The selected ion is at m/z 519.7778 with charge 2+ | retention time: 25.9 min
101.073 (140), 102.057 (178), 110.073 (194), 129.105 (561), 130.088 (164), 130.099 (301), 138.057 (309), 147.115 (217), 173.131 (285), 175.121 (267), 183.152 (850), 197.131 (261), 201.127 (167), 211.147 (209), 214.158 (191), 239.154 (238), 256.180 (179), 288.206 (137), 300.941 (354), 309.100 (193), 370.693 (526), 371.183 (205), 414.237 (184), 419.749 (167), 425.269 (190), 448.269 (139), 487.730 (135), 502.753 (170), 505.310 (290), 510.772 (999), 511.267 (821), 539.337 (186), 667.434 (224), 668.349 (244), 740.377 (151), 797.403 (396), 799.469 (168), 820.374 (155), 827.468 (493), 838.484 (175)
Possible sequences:
1) QLENEHLR (99%)
Modified residues: none
Formula: C43H71N15O15
Calculated monoisotopic mass: 1037.5254 Da
Precursor error: +15.0 ppm
Explained intensity: 33%
Bond coverage: 5 of 7
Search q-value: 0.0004
Residues whose order the peaks leave open: Q1-L2, N4-E5
Peak annotations:
m/z 101.073: a1
m/z 102.057: Imm-E
m/z 110.073: Imm-H
m/z 175.121: y1
m/z 214.158: a2
m/z 288.206: y2
m/z 425.269: y3
m/z 510.772: p-H2O++
m/z 511.267: p-NH3++
m/z 668.349: y5
m/z 797.403: y6

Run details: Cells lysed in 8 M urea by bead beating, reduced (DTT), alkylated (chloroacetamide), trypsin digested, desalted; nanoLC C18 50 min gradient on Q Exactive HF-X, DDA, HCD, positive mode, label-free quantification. Recorded for this sample: material: bacterial cells; medium: meat simulation medium; time: exponential growth phase. Proteins were subjected to digestion with trypsin. Spectra from Q Exactive HF-X, fragmentation method HCD.